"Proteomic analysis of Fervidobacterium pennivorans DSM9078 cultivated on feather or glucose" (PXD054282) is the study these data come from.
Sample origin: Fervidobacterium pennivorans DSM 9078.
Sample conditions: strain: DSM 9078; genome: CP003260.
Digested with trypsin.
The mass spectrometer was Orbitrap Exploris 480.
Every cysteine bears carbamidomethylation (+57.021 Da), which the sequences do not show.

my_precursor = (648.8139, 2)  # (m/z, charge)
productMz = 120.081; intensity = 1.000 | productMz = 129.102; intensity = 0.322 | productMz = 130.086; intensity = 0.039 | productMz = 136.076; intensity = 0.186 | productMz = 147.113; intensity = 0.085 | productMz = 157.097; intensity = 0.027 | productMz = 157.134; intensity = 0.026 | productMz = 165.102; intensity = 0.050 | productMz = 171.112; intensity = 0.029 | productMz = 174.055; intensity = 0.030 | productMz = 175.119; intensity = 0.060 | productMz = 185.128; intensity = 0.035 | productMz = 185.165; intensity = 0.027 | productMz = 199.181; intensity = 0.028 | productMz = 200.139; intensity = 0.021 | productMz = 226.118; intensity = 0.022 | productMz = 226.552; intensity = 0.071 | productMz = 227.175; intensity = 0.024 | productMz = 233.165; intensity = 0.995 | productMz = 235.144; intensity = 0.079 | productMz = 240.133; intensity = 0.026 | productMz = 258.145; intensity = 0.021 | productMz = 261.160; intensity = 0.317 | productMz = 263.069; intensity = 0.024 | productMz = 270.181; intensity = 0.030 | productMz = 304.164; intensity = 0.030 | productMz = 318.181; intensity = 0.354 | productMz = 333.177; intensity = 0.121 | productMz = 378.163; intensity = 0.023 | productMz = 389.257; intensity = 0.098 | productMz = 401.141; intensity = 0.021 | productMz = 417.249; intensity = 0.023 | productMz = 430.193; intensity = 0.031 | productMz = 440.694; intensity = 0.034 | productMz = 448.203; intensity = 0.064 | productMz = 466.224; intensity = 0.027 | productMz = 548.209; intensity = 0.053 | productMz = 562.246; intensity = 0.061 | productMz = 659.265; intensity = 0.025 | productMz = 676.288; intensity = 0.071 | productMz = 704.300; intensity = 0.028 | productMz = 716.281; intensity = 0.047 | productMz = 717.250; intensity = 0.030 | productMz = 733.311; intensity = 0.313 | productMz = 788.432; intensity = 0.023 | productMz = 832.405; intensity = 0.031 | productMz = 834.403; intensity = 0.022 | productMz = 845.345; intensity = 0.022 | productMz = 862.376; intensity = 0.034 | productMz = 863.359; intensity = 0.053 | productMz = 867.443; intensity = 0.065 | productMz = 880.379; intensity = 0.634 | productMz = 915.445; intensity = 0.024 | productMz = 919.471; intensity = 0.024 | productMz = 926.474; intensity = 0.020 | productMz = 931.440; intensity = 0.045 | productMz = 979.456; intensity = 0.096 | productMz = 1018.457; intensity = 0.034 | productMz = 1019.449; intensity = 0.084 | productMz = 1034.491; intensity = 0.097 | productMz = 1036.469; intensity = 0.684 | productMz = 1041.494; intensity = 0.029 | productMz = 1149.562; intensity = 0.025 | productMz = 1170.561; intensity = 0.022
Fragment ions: 147.113 y(1); 333.177 y(3); 448.203 y(4); 562.246 y(5); 676.288 y(6); 733.311 y(7); 880.379 y(8); 440.694 y(8)++; 979.456 y(9); 1036.469 y(10); 1149.562 y(11); 261.160 b(2); 318.181 b(3); 417.249 b(4); 129.102 y(1)-H2O; 130.086 y(1)-NH3; 258.145 y(2)-H2O; 430.193 y(4)-H2O; 659.265 y(6)-NH3; 716.281 y(7)-NH3; 862.376 y(8)-H2O; 863.359 y(8)-NH3; 1018.457 y(10)-H2O; 1019.449 y(10)-NH3; 832.405 b(8)-NH3; 233.165 a(2); 389.257 a(4); 157.097 GV internal; 171.112 IG internal; 270.181 IGV internal; 304.164 GVF internal; 401.141 GNND internal; 120.081 F immonium
Rank 1: FIGVFGNNDGEK (almost certain, 99%)
PTMs: none
Molecular formula: C58H85N15O19
Calculated monoisotopic mass: 1295.6146 Da
Precursor mass error: -1.1 ppm
Intensity explained: 82%
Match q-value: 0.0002
Protein match: Phosphoesterase (Ferpe_0607, H9UB44)
Organism: Fervidobacterium pennivorans
Observed mass: 1295.613 Da
Stretches of unproven order: G10-E11